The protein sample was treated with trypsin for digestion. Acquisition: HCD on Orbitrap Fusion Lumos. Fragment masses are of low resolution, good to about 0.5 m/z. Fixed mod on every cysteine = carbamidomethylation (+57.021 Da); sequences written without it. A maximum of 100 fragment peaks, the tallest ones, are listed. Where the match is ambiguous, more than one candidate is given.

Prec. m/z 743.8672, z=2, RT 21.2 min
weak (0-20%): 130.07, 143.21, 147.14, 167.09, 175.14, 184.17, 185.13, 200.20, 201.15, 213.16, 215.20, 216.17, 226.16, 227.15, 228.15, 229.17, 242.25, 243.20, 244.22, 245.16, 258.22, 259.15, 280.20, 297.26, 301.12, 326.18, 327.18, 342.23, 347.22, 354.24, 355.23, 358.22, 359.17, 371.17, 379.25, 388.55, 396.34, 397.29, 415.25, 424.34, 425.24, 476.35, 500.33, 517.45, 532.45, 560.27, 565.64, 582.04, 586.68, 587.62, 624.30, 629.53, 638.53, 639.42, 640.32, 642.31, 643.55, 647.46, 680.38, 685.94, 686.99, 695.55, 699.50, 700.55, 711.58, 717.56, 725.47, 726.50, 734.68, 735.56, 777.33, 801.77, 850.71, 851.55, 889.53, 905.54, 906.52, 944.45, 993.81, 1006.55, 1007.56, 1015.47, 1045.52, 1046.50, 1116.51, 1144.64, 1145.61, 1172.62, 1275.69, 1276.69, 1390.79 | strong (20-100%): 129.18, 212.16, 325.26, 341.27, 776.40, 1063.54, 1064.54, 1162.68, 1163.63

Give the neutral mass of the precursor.
1485.720 Da; that is (m/z − 1.00728) times 2.

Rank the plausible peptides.
PNIVGTEHYETAR (near certain)

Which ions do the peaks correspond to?
175.14 (y1), 184.17 (a2), 212.16 (b2), 297.26 (a3), 325.26 (b3), 347.22 (y3), 396.34 (a4), 424.34 (b4), 476.35 (y4), 532.45 (y9^2), 582.04 (y10^2), 638.53 (y11^2), 639.42 (y5), 640.32 (y5 13C), 695.55 (y12^2), 776.40 (y6), 777.33 (y6 13C), 905.54 (y7), 906.52 (y7 13C), 1006.55 (y8), 1007.56 (y8 13C), 1045.52 (y9-18), 1063.54 (y9), 1064.54 (y9 13C), 1144.64 (y10-18), 1162.68 (y10), 1163.63 (y10 13C), 1275.69 (y11), 1276.69 (y11 13C)

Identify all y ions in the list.
y1, y3, y4, y5, y6, y7, y8, y9, y10, y11 and y12.

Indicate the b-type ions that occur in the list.
b2, b3 and b4.

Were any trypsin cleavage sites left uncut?
None.

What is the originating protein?
ATP synthase subunit beta (A0A913WY50), residues 422 to 434.